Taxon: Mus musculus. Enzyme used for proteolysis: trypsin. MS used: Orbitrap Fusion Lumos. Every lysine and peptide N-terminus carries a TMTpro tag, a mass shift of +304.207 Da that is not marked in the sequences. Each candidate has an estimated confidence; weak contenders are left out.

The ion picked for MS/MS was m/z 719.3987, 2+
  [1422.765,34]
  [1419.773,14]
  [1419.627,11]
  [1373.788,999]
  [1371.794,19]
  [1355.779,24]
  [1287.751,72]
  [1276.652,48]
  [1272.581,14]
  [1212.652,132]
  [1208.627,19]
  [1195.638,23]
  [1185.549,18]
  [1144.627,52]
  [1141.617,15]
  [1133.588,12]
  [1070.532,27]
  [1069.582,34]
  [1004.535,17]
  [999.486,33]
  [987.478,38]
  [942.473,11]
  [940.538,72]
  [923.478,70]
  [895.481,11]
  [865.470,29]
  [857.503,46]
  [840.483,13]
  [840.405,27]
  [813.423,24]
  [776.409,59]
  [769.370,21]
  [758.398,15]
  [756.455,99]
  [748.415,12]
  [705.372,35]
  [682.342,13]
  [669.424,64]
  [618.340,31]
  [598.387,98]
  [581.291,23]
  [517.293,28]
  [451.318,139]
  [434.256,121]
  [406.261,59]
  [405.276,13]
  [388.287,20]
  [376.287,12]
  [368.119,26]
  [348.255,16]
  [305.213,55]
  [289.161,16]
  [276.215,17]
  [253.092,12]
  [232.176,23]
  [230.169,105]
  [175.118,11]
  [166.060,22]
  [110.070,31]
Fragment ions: 305.213 (whole tag), 406.261 (a1), 434.256 (b1), 451.318 (y1), 517.293 (b2-CH4SO), 581.291 (b2), 598.387 (y2), 618.340 (b3-CH4SO), 669.424 (y3), 682.342 (b3), 705.372 (b4-CH4SO), 756.455 (y4), 769.370 (b4), 776.409 (b5-CH4SO), 840.405 (b5), 840.483 (y5-NH3), 857.503 (y5), 923.478 (b6-CH4SO), 940.538 (y6-CH4SO), 987.478 (b6), 1004.535 (y6)
Likeliest peptide: EM[+15.9949]TSAFK (0.99)
Modifications: oxidation on M2 | Backbone bonds with an ion: 6 of 6 | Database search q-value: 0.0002 | Observed mass: 1436.783 Da